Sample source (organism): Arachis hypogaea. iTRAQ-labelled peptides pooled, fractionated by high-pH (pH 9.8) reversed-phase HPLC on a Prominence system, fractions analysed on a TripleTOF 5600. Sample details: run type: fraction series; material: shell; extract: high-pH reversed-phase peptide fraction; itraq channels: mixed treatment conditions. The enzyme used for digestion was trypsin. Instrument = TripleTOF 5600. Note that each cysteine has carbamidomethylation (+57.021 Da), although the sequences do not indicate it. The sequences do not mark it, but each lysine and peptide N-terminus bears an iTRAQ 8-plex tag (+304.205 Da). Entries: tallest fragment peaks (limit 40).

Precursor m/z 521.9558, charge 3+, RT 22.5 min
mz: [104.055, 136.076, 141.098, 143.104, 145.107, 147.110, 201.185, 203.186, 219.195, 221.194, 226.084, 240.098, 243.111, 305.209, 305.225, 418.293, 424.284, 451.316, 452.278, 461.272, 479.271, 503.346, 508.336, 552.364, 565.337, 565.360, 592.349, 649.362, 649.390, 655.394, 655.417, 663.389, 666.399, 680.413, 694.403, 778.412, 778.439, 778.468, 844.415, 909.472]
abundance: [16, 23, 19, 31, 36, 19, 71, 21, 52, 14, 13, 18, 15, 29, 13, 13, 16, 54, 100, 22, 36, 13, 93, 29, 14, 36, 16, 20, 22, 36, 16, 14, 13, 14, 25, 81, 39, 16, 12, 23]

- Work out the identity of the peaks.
  y1	451.32
y2	508.34
y3	655.42
b2	479.27
b3	592.35
b4	649.39
b5	778.41
b6	909.47
b2-H2O	461.27
M immonium	104.06
cleaved tag	305.21

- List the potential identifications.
  * SSIGEMFGK	0.99

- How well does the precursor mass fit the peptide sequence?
  The expected m/z is 521.9602, making the error -8.4 ppm.

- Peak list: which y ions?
  y1, y2 and y3.

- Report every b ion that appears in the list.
  b2, b3, b4, b5 and b6.